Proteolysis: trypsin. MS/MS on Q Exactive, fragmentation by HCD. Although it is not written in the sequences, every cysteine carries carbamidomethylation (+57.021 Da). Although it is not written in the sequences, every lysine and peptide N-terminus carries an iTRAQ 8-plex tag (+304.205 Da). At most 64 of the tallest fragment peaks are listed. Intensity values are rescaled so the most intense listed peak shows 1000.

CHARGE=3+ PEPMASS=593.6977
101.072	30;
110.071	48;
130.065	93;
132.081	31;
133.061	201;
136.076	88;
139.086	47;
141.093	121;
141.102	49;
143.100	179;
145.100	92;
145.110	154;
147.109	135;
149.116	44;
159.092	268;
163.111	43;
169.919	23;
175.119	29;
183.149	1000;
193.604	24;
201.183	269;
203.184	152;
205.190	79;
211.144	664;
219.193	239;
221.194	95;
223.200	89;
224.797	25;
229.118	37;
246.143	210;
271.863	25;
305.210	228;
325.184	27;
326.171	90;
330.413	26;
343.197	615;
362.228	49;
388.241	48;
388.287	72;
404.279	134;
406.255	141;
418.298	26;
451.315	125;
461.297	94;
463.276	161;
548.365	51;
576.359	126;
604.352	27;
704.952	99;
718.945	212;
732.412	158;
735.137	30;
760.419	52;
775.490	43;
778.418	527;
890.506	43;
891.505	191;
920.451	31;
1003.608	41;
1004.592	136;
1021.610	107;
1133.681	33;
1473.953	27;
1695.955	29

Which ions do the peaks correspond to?
y1 133.061, y2-NH3 229.118, y2 246.143, cleaved tag 305.210, y3-H2O 325.184, y3-NH3 326.171, y3 343.197, b1 406.255, b2 463.276, a3 548.365, b3 576.359, b8 2+ 718.945, b5-H2O 760.419, y4 775.490, b5 778.418, b6 891.505, b7 1004.592

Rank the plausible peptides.
TGLSDLLKPLN [99%]